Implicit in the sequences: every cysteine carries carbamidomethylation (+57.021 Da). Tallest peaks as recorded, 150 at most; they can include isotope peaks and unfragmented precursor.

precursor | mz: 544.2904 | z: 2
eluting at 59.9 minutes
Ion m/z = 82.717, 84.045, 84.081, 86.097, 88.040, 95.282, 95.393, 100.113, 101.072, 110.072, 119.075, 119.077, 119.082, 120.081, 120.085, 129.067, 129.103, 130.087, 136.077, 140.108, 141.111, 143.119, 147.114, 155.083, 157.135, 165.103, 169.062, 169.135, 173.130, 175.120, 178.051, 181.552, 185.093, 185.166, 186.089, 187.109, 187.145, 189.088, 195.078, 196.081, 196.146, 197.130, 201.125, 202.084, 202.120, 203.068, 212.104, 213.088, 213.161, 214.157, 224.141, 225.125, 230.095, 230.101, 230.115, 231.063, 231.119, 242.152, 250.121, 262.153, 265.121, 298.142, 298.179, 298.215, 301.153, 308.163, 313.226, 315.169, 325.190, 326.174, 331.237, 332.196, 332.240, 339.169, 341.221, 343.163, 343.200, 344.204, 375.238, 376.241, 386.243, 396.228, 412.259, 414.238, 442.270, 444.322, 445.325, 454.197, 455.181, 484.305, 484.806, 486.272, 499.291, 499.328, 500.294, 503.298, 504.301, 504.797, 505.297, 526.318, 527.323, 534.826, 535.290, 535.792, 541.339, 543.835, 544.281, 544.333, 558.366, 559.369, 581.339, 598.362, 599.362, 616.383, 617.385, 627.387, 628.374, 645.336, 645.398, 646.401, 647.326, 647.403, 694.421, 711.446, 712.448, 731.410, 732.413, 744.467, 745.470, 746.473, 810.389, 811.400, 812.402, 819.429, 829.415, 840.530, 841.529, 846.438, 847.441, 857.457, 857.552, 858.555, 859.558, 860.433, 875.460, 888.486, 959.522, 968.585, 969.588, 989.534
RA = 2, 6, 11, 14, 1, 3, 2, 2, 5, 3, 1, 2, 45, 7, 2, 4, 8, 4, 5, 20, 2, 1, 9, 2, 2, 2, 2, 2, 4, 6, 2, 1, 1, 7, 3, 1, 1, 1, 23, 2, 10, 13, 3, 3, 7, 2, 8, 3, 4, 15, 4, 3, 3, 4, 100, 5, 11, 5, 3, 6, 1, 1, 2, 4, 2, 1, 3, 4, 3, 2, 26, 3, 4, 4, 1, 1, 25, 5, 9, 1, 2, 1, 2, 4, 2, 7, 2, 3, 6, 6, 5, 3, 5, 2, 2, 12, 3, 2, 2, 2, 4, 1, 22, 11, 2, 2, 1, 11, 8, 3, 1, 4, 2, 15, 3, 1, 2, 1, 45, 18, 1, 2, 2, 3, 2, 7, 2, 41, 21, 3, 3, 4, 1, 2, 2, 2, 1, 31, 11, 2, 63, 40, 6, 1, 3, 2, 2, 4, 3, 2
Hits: {"QIN(deam)DIQLSR": "99%"}
Elemental formula: C45H78N14O17 | Explained intensity: 21% | Backbone bonds with an ion: 8 of 8 | Taxon: Homo sapiens | Residues whose order the peaks leave open: none
Interpreted peaks:
m/z 846.44: y7
m/z 535.29: precursor-18^2
m/z 214.16: a2
m/z 616.38: y5
m/z 86.10: imm(L/I)
m/z 503.30: y4
m/z 847.44: y7+i
m/z 535.79: precursor-18^2+i
m/z 375.24: y3
m/z 731.41: y6
m/z 262.15: y2
m/z 175.12: y1
m/z 84.05: imm(Q-17)
m/z 455.18: b4-17
m/z 242.15: b2
m/z 101.07: a1
m/z 224.14: b2-18
m/z 339.17: b3-18
m/z 617.39: y5+i
m/z 504.30: y4+i
m/z 225.13: b2-17
m/z 454.20: b4-18
m/z 486.27: y4-17
m/z 959.52: y8
m/z 829.42: y7-17
m/z 442.27: int. IQLS
m/z 732.41: y6+i
m/z 376.24: y3+i
m/z 88.04: imm(D)

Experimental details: The study covers Escherichia coli and Homo sapiens. Sample conditions: strain: A549; material: cells; treatment: no fixation; dose: 1 mM labeling reagent; time: 30 min labeling; medium: Ham's F-12K with 10% FBS. The sample was digested using trypsin. Instrument = Orbitrap Eclipse; fragmentation = HCD.